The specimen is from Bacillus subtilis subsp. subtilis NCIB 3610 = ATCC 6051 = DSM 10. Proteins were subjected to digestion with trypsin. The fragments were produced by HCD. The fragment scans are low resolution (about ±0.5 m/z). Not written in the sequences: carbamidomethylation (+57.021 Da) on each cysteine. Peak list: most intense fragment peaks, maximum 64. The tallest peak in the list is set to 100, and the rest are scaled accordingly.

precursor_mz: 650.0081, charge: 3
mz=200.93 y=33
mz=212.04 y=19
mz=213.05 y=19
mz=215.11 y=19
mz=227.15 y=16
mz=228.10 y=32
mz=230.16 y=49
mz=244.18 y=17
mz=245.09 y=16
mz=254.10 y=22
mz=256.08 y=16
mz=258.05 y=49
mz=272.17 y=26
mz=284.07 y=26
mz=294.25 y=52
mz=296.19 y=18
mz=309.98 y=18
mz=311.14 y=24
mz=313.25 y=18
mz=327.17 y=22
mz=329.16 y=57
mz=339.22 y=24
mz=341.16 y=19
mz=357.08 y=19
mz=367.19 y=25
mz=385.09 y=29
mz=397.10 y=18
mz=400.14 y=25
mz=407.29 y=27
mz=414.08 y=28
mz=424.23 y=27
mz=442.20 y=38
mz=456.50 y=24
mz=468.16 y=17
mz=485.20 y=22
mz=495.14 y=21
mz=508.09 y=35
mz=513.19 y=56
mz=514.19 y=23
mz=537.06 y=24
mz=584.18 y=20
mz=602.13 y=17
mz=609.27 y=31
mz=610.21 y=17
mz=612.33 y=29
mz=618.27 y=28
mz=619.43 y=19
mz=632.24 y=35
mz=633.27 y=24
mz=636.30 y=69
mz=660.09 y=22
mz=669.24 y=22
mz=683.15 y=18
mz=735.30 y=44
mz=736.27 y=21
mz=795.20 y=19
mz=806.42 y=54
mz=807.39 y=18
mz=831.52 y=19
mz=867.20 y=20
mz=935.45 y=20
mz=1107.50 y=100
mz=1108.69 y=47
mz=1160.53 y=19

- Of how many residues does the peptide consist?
  19 residues.

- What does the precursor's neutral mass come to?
  1947.002 Da = 3 × (m/z − 1.00728).

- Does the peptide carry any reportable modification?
  None.

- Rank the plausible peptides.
    GAEALAVTENGEAVQTIFK [0.99]

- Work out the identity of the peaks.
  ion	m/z
a3	230.16
b3	258.05
y2	294.25
b4-H2O	311.14
b4	329.16
y3	407.29
b5-H2O	424.23
b5	442.20
a6	485.20
b6-H2O	495.14
y4	508.09
b6	513.19
b6 isotope	514.19
b7	612.33
y11++ or y5-H2O	618.27
y5	636.30
y6	735.30
y6 isotope	736.27
y7	806.42
y7 isotope	807.39
y8	935.45